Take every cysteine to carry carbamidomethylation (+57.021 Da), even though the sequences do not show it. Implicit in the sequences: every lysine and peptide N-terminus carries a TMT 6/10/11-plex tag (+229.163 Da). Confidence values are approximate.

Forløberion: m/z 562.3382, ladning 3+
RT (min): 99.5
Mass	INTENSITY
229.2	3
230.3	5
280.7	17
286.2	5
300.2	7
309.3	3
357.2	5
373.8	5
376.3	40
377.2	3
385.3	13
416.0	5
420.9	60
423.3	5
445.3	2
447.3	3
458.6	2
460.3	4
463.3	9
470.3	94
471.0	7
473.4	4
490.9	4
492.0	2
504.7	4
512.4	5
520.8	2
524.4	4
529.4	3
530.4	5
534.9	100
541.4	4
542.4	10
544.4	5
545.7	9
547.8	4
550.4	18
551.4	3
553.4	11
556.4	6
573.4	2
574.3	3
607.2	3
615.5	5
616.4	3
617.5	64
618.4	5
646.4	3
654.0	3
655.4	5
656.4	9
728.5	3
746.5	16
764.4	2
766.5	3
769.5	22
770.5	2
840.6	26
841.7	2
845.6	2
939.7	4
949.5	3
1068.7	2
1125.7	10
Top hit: GAGGLAIAVEGPSK
Chance of being right: 99%
Molecular formula: C69[13C]8H131N17[15N]2O22; Error: +0.2 ppm; Share of listed intensity explained: 74%; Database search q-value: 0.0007; Protein: Filamin-A (FLNA, P21333); Position in protein: 2267-2280; Organism: Homo sapiens; Peptide ends: one end was not made by the enzyme; Residues the ladder does not order: G1-A6
Marked peaks: y3^2 = 280.7; y4^2 = 309.3; y5^2 = 373.8; y1 = 376.3; y1 isotope = 377.2; b7^2 = 385.3; b8^2 = 420.9; y6^2 = 423.3; y2-H2O = 445.3; y2 = 463.3; b9^2 = 470.3; b10^2 = 534.9; y4 = 617.5; y4 isotope = 618.4; b6 = 656.4; y5-H2O = 728.5; y5 = 746.5; b7 = 769.5; b7 isotope = 770.5; b8 = 840.6; b8 isotope = 841.7; y6 = 845.6; b9 = 939.7; b10 = 1068.7; b11 = 1125.7

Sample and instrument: The sample material stems from Homo sapiens. Sample conditions: run type: fraction series; strain: Jurkat; material: cells; health: T-cell acute lymphoblastic leukemia cell line; time: 4 hours; tmt channels: vehicle (DMSO) x3, ALV1 1 µM, ALV2 1 µM; fraction: 17. Cleaved with trypsin. Instrument: Orbitrap Fusion Lumos; fragmentation: CID. MS2 resolution: low (0.5 m/z tolerance).